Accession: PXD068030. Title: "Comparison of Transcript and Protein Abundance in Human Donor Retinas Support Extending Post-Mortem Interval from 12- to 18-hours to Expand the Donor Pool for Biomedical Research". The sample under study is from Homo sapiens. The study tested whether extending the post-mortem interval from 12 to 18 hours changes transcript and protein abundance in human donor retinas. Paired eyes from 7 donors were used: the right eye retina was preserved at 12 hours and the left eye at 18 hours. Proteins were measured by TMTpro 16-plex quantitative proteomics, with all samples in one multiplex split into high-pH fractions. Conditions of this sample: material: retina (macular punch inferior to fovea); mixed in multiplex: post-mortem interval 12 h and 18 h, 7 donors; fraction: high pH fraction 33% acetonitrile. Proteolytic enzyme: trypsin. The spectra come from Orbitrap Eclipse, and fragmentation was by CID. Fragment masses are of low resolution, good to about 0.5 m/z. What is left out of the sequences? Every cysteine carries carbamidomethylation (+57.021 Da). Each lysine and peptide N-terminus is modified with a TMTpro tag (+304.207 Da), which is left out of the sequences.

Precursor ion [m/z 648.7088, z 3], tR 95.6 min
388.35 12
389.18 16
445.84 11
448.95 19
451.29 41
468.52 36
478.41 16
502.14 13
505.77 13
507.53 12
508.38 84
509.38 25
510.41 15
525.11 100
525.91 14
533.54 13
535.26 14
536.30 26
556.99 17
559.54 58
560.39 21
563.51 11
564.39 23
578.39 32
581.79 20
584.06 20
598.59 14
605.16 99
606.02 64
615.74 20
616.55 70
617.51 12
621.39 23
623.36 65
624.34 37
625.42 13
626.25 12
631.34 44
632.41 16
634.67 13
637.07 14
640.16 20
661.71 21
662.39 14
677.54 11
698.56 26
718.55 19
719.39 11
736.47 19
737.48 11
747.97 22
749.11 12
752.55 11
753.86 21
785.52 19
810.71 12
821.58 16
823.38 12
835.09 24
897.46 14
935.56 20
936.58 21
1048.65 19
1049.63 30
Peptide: LADFALLCLDGK (99%)
Modifications: only the fixed ones
Formula: C76[13C]14H148N16[15N]4O24S
Calculated monoisotopic mass: 1943.1047 Da
Precursor mass error: -0.1 ppm
Bonds covered: 6 of 11
Organism: Homo sapiens
Labelled peaks: 451.29 is y1 | 468.52 is b6(2+) | 508.38 is y2 | 509.38 is y2+i | 525.11 is b7(2+) | 605.16 is b8(2+) | 623.36 is y3 | 736.47 is y4 | 737.48 is y4+i | 935.56 is b6 | 1048.65 is b7